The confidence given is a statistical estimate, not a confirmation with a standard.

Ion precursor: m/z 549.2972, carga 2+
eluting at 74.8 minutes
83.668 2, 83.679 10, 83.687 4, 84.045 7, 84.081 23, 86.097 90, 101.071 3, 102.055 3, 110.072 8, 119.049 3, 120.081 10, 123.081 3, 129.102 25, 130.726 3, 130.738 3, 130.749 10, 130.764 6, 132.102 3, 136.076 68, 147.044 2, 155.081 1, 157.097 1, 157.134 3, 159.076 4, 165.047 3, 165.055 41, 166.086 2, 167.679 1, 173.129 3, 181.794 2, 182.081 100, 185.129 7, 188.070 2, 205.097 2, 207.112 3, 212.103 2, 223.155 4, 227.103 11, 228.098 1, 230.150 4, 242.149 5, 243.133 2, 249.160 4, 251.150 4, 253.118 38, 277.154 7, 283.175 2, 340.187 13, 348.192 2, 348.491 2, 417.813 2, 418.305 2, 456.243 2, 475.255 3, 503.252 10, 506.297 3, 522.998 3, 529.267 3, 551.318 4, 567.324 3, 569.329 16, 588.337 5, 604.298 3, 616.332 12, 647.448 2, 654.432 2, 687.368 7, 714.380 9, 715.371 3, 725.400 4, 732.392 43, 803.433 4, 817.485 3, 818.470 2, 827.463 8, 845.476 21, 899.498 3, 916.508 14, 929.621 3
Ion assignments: 182.081: y1 +Y, 253.118: y2 +A, 529.267: y4 +YL, 230.150: b2 +KT, 456.243: b4 +PE, 569.329: b5 +I, 732.392: b6 +Y, 845.476: b7 +L, 916.508: b8 +A, 348.192: y3-H2O, 551.318: b5-H2O, 714.380: b6-H2O, 715.371: b6-NH3, 827.463: b7-H2O, 817.485: a7, 157.134: internal LA-CO, 185.129: internal LA, 227.103: internal PE, 243.133: internal EI, 249.160: internal IY-CO, 277.154: internal IY, 340.187: internal PEI, 503.252: internal PEIY, 616.332: internal PEIYL, 687.368: internal PEIYLA, 84.045: Imm-E-H2O, 84.081: Imm-K-NH3, 86.097: Imm-L/I, 102.055: Imm-E, 136.076: Imm-Y
Peptide candidates:
* KTPEIYLAY (99%)
Modifications: none; Calculated mass: 1096.5805 Da; Precursor mass error: -0.6 ppm; Bonds covered: 6 of 8; Precursor neutral mass: 1096.580 Da

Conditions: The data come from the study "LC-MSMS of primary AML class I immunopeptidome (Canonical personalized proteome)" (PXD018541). The biological source of the sample is Homo sapiens. Sample conditions: material: leukemic blasts; clinical group: acute myeloid leukemia; extract: MHC class I peptides. Which protease was used? None; the peptides were measured undigested. Instrument: Q Exactive HF.